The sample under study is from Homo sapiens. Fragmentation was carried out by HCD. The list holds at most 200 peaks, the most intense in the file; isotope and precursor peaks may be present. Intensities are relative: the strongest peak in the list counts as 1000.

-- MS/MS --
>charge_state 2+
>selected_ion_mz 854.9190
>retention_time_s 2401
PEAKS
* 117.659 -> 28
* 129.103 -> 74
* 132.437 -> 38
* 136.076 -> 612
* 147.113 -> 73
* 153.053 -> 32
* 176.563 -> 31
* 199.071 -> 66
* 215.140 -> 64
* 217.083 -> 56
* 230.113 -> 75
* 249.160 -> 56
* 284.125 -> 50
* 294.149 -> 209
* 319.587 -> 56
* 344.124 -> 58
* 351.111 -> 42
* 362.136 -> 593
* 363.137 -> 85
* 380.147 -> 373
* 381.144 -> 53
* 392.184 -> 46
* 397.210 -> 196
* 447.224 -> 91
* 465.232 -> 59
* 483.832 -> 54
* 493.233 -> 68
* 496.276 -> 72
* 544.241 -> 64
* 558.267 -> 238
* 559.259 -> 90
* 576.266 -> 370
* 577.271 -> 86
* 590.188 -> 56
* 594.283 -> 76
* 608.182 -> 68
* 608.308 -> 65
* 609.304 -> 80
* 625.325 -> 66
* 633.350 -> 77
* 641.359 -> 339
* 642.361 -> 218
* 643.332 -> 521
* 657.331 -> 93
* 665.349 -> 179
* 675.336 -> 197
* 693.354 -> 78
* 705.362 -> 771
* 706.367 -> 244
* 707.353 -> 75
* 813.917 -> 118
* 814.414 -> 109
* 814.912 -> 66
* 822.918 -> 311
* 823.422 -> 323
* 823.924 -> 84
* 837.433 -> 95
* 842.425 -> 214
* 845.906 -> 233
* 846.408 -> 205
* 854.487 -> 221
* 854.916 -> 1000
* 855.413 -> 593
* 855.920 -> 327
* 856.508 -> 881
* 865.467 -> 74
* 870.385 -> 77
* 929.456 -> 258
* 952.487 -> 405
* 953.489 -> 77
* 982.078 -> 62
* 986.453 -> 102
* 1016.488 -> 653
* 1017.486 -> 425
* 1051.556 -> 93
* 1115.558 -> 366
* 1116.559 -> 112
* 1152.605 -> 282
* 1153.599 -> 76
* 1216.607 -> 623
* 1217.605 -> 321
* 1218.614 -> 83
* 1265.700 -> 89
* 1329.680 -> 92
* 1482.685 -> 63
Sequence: ESYLTVSSHPNSLM(+15.99)K (99%)
Modifications: oxidation on M14
Elemental formula: C73H117N19O26S
Theoretical neutral mass: 1707.8138 Da
Precursor error: +5.7 ppm
Source protein: Serine/threonine-protein kinase PLK1 (PLK1, P53350)
Location: 460-474
Taxon: Homo sapiens
Residues the ladder does not order: E1-S2, N11-L13
Fragment ions: precursor(2+) at 854.916; y6 at 705.362; y9 at 1016.488; y11 at 1216.607; immonium Y at 136.076; b3-H2O at 362.136; precursor(2+) 13C at 855.413; y9 13C at 1017.486; y9-CH4SO at 952.487; b3 at 380.147; b5-H2O at 576.266; y10 at 1115.558; precursor(2+) 13C2 at 855.920; precursor-CH4SO(2+) 13C at 823.422; y11 13C at 1217.605; precursor-CH4SO(2+) at 822.918; y11-CH4SO at 1152.605; y8 at 929.456; y6 13C at 706.367; precursor-H2O(2+) at 845.906; y7 at 842.425; y2 at 294.149; precursor-H2O(2+) 13C at 846.408; b6-H2O at 675.336; y12(2+) at 665.349; y10 13C at 1116.559; b9-H2O at 986.453; y10-CH4SO at 1051.556; y12 at 1329.680; internal PNSLM(+15.99) at 559.259; b5-H2O 13C at 577.271; b3-H2O 13C at 363.137; precursor-CH4SO(2+) 13C2 at 823.924; y11 13C2 at 1218.614; b6 at 693.354; y9-CH4SO 13C at 953.489; y12-CH4SO(2+) at 633.350; b5 at 594.283; y11-CH4SO 13C at 1153.599; y1-H2O at 129.103; y1 at 147.113; b4 at 493.233; b2-H2O at 199.071; y5 at 608.308; internal LT at 215.140; y8(2+) at 465.232; b2 at 217.083